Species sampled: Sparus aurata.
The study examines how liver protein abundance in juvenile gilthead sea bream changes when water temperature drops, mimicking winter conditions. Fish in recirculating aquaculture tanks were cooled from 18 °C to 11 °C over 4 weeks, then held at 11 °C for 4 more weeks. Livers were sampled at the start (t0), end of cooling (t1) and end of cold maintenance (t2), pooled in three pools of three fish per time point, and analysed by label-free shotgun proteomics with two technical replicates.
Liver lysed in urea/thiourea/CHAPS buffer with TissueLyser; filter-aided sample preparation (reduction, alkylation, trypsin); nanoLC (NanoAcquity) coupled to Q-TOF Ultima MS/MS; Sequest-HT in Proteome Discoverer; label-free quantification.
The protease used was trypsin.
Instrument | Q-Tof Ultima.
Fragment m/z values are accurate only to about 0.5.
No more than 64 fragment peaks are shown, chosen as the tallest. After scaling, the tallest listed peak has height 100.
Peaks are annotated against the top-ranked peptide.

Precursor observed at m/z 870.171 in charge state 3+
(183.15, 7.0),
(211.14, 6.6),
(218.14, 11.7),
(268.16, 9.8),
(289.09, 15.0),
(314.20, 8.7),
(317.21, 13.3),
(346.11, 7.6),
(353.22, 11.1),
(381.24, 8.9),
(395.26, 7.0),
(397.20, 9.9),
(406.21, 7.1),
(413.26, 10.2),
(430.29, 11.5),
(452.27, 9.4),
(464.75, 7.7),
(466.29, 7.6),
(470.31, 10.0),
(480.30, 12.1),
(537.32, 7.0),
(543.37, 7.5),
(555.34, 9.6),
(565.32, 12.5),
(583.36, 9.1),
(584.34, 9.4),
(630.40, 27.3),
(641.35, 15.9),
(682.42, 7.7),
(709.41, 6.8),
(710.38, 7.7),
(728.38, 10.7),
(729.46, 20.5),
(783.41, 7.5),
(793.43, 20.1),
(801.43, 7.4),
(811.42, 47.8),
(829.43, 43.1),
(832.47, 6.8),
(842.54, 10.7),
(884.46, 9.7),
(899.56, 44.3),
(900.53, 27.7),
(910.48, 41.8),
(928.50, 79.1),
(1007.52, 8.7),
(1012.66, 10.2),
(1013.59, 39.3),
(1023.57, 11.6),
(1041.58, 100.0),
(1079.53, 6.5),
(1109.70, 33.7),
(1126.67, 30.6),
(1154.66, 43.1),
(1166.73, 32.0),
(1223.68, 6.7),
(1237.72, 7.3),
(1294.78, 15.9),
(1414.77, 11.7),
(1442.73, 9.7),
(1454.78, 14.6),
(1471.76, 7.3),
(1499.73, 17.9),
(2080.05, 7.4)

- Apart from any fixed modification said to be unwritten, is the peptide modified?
  Yes, record carbamidomethylation on C13.

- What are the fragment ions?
  y2 = 218.14, y3 = 317.21, y4 = 430.29, y5 = 543.37, y6 = 630.40, y7 = 729.46, y8 = 842.54, y9 = 899.56, y10 = 1012.66, y11 = 1109.70, y11 2+ = 555.34, y12 = 1166.73, y13 = 1237.72, y14 = 1294.78, y15 = 1454.78, y21 2+ = 1013.59, b6 = 584.34, b7 = 641.35, b8 = 728.38, b9 = 829.43, b10 = 928.50, b10 2+ = 464.75, b11 = 1041.58, b12 = 1154.66, b15 = 1442.73, b16 = 1499.73, b19 2+ = 884.46, y4-NH3 = 413.26, b4-NH3 = 353.22, b8-H2O = 710.38, b9-H2O = 811.42, b9-H2O 2+ = 406.21, b10-H2O = 910.48, b11-H2O = 1023.57, a9 = 801.43, a12 = 1126.67, a15 = 1414.77, a16 = 1471.76

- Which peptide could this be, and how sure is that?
  RGGVTLGSTVLIC[Carbamidomethyl]GAGPIGLVSLLVAK
Conf.: high, 99%

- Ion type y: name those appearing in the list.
  y2, y3, y4, y5, y6, y7, y8, y9, y10, y11, y12, y13, y14, y15 and y21.

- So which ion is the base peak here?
  You are looking at b11 at m/z 1041.58, which corresponds to the first 11 residues (RGGVTLGSTVL), charge 1+.